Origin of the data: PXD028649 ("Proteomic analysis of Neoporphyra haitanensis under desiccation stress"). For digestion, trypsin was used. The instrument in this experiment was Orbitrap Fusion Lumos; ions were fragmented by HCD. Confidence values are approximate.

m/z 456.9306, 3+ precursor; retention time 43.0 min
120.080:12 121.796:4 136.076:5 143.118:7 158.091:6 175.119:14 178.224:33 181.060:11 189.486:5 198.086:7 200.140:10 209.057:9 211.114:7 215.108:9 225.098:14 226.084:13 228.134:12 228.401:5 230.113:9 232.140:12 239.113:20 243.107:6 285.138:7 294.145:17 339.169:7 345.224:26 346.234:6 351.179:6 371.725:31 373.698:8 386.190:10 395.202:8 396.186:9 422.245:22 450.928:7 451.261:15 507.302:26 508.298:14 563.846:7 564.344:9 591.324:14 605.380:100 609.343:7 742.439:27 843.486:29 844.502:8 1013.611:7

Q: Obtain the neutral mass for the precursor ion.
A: Taking the proton mass 1.00728 off the m/z and then multiplying by 3 gives 1367.770 Da.

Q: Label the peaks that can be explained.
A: y5 = 605.38, y6++ = 371.73, y7 = 843.49, y6 = 742.44, y9++ = 507.30, y3 = 345.22, y7++ = 422.25, internal-TH = 239.11, prec-NH3+++ = 451.26, b5-H2O = 508.30, b2-H2O = 225.10, y1 = 175.12, b2-NH3 = 226.08, internal-NL = 228.13, immonium F = 120.08, y2 = 232.14, internal-NL-CO = 200.14, y10++ isotope = 564.34, b4-NH3 = 396.19, b4-H2O = 395.20, b7-H2O++ = 373.70, b3-NH3 = 339.17, prec-H2O+++ = 450.93, b6-H2O = 609.34, y10++ = 563.85, internal-HF = 285.14, b2 = 243.11, y1-NH3 = 158.09

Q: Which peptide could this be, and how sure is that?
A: {"QNLGITHFIIGR": "99%"}

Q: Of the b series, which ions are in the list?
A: b2.